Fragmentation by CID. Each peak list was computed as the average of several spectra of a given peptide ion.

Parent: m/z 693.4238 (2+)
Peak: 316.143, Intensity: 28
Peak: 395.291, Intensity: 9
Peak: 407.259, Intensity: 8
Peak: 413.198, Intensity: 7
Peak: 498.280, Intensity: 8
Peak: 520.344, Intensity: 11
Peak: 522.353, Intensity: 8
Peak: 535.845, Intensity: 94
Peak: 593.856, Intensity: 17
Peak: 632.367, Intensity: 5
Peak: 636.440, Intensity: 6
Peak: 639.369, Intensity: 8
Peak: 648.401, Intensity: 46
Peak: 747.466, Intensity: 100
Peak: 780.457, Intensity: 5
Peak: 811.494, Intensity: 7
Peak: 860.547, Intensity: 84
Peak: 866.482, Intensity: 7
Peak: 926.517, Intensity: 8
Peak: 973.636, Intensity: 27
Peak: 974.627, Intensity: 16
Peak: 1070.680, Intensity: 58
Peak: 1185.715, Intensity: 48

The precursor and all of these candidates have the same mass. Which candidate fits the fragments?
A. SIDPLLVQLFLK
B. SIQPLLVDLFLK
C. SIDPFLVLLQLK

A (SIDPLLVQLFLK). Ion matches (b and y): 13 for A, 4 for B and 6 for C.

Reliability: 99%
Peak identities:
747.466	y6
535.845	y9 2+
860.547	y7
1070.680	y9
1185.715	y10
648.401	y5
316.143	b3
973.636	y8
974.627	y8 M+1
520.344	y4
407.259	y3
639.369	b6
866.482	b8
413.198	b4